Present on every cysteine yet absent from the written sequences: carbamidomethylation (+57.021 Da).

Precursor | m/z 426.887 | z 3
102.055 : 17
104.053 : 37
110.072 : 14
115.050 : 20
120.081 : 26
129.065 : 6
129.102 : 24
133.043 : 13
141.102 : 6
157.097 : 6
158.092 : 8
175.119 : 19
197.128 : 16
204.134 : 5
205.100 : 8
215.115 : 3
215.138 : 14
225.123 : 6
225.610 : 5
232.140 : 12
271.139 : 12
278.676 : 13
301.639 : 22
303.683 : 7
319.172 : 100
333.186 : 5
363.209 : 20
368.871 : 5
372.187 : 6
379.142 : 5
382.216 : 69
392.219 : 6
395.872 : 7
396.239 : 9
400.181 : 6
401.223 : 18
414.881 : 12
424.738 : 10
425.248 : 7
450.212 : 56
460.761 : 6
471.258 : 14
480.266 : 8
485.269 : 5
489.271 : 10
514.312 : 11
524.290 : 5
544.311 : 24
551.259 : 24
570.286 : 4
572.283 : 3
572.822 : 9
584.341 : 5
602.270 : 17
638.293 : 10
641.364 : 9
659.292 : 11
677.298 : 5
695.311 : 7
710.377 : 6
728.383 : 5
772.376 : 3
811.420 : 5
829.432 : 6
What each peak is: 175.119: y1 +R, 232.140: y2 +G, 319.172: y3 +S, 450.212: y4 +M, 225.610: y4 2+, 551.259: y5 +T, 638.293: y6 +S, 695.311: y7 +G, 471.258: b3 +VK[+114.0429]E, 584.341: b4 +I, 641.364: b5 +G, 728.383: b6 +S, 829.432: b7 +T, 158.092: y1-NH3, 215.115: y2-NH3, 677.298: y7-H2O, 710.377: b6-H2O, 811.420: b7-H2O, 485.269: int K[+114.0429]EI, 102.055: imm E, 104.053: imm M
Peptide candidates:
#1 VK[+114.0429]EIGSTMSGR 0.99
Mods: a diglycine remnant of ubiquitin on K2 | Molecular formula: C51H91N17O19S | Calculated mass: 1277.6398 Da | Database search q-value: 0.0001 | Observed mass: 1277.639 Da

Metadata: The biological material was derived from Mus musculus. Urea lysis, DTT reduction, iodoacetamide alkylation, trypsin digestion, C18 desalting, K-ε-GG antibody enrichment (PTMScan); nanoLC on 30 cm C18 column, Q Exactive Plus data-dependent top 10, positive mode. The sample: material: macrophages; treatment: vehicle (PBS); extract: K-ε-GG ubiquitin remnant peptide enrichment. The proteins had been digested by trypsin. Ions fragmented via HCD.